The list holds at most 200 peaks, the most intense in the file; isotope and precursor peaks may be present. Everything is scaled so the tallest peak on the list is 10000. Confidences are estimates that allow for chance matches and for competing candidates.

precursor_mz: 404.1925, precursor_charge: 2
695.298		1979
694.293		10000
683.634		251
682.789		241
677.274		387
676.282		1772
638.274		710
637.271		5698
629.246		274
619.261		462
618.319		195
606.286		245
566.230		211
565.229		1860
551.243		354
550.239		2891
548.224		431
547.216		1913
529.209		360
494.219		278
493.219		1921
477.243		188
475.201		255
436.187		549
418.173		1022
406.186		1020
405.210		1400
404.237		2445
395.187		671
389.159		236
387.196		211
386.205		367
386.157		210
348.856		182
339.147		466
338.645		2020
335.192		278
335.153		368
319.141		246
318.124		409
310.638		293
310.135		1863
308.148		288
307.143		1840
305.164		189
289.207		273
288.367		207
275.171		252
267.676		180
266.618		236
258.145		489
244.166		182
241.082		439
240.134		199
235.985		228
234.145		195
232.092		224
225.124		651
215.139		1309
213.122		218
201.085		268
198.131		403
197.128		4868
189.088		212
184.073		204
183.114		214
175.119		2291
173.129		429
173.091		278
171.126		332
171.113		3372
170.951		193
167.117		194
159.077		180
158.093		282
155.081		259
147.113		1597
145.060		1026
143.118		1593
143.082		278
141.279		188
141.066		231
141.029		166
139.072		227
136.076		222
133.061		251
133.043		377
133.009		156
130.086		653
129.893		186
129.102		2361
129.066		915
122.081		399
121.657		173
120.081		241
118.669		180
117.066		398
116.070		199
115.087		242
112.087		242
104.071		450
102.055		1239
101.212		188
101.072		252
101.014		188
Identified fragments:
mz,ion
175.119,y1
335.153,y2
406.186,y3
493.219,y4
550.239,y5
637.271,y6
319.141,y6^2+
694.293,y7
171.113,b2
258.145,b3
158.093,y1-17
318.124,y2-17
389.159,y3-17
266.618,y5-18^2+
619.261,y6-18
310.135,y6-18^2+
676.282,y7-18
338.645,y7-18^2+
240.134,b3-18
143.118,a2
395.187,precursor-18^2+
117.066,internal GS-28
141.066,internal SA-18
145.060,internal GS
159.077,internal SA
232.092,internal SGS
112.087,Imm-R-17
133.043,Imm-C(cam)
310.638,y6-18^2+ iso1
339.147,y7-18^2+ iso1
494.219,y4 iso1
551.243,y5 iso1
638.274,y6 iso1
695.298,y7 iso1
Leading candidate: LGSGSAC[Carbamidomethyl]R
Estimated confidence: 99%
Other candidates: none close
Monoisotopic mass: 806.3705 Da | Matched intensity: 54% | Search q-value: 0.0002 | Residues whose order the peaks leave open: none

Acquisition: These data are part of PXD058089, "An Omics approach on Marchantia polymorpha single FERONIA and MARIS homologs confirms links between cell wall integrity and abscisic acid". Sample origin: Marchantia polymorpha. Conditions of this sample: run type: fraction series; material: thallus with rhizoids; pooled conditions: Tak-1, Tak-2, Mpfer-1, Mpmri-1; extract: strong cation exchange fractionation; fraction: SCX fraction 6. The peptides result from digestion with trypsin. Acquired on Q Exactive Plus with HCD.